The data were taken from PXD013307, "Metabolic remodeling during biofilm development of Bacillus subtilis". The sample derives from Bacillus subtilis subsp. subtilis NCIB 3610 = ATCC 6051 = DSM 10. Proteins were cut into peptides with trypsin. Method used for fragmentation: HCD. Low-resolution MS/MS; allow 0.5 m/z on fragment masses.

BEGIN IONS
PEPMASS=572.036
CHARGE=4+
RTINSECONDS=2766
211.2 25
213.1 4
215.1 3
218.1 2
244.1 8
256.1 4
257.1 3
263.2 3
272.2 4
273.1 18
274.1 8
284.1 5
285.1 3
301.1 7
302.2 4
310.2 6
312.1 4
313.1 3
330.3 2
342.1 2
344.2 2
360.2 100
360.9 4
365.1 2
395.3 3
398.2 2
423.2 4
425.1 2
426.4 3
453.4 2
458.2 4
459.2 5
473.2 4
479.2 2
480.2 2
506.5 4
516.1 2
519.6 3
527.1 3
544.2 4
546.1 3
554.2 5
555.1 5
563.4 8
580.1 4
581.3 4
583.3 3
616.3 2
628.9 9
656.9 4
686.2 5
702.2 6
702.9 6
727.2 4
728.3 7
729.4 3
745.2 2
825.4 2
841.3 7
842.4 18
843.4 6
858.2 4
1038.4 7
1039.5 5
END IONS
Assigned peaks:
360.2 → b10-H2O+++
273.1 → b5++
628.9 → b11++
244.1 → y2
686.2 → y6
858.2 → b8
745.2 → b7
616.3 → b6
Candidate: REDGSAELTHC(cam)FPVDITIPK
Probability correct: 99%
Lower-ranked matches: none
PTMs: carbamidomethylation on C11
Intensity explained: 37%
Backbone bonds with an ion: 7 of 19
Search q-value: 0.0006
Protein's organism: Bacillus subtilis
Residues the ladder does not order: R1-S5, T9-C11, F12-V14, D15-I18, P19-K20